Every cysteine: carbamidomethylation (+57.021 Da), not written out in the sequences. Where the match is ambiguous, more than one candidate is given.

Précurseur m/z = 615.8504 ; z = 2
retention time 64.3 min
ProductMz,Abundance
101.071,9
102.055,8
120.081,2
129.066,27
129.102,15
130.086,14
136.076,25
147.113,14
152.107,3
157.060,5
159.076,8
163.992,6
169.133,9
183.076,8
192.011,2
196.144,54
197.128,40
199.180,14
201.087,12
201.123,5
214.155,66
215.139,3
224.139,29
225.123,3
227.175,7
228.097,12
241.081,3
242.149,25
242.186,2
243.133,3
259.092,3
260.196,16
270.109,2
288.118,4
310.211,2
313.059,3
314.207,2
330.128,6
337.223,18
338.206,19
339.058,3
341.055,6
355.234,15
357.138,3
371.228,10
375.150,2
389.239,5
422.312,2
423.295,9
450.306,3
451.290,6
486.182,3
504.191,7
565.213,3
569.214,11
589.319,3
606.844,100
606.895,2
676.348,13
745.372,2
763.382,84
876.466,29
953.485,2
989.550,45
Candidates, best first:
1. QILISSAEELK: secure
Molecular formula: C54H95N13O19; Theoretical neutral mass: 1229.6867 Da; Matched intensity: 73%; Bonds covered: 8 of 10; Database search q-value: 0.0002; Source protein: S-methyl-5'-thioadenosine phosphorylase (Bm1716, A0A0K0J2R9); Location: 143-153; Taxon: Brugia malayi
Fragment matches: y1 = 147.113 | y2 = 260.196 | y3 = 389.239 | y5 = 589.319 | y6 = 676.348 | y7 = 763.382 | y8 = 876.466 | y9 = 989.550 | b2 = 242.149 | b3 = 355.234 | y1-H2O = 129.102 | y1-NH3 = 130.086 | y2-H2O = 242.186 | y3-H2O = 371.228 | y7-H2O = 745.372 | b2-H2O = 224.139 | b2-NH3 = 225.123 | b3-H2O = 337.223 | b3-NH3 = 338.206 | b4-H2O = 450.306 | b4-NH3 = 451.290 | b9-H2O = 953.485 | a1 = 101.071 | a2 = 214.155 | precursor-H2O^2+ = 606.844 | internal-SA = 159.076 | internal-AE-H2O = 183.076 | internal-IL-CO = 199.180 | internal-AE = 201.087 | internal-IS = 201.123 | internal-EL-CO = 215.139 | internal-IL = 227.175 | internal-EE-H2O = 241.081 | internal-EL = 243.133 | internal-EE = 259.092 | internal-SAE-H2O = 270.109 | internal-SAE = 288.118 | internal-LIS = 314.207 | internal-AEE = 330.128 | internal-SSAE = 375.150 | Imm-E = 102.055

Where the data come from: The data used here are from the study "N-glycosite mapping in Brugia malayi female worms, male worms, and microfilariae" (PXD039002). The material is from Brugia malayi. Recorded for this sample: material: whole worms; time: adult female; treatment: PNGase F deglycosylation in 18O water; extract: total tryptic peptides (no enrichment). For digestion, trypsin was used. Fragmentation: HCD; instrument: Q Exactive.